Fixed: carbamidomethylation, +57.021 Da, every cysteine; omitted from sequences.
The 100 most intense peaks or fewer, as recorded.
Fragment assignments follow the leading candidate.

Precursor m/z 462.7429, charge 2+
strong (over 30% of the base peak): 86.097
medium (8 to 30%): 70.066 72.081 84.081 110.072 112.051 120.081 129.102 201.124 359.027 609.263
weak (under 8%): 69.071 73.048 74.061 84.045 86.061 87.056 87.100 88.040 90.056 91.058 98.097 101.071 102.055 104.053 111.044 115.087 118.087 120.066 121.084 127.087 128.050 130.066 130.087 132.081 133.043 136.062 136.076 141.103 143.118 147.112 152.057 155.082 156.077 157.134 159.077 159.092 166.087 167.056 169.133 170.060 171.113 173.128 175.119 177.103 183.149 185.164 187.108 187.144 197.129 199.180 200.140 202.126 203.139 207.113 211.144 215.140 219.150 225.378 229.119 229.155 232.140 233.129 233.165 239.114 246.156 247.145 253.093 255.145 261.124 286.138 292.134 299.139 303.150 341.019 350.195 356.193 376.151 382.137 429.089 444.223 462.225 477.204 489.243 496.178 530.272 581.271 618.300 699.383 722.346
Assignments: 90.06 [y1], 203.14 [y2], 253.09 [b2], 382.14 [b3], 496.18 [b4], 609.26 [b5], 722.35 [b6], 88.04 [a1], 581.27 [a5], 84.05 [E-H2O immonium], 86.10 [L/I immonium], 87.06 [N immonium], 102.06 [E immonium], 110.07 [H immonium], 87.10 [L/I immonium+i]
Interpretation: DHENIIIA
Posterior probability: 0.70
Alternative assignments: other, probability 0.30
Observed mass: 923.471 Da

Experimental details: Biological source: Mus musculus. The protease used was trypsin. Instrument | timsTOF. The peak lists were processed by MaxQuant, which moves fragments of known charge to their 1+ m/z.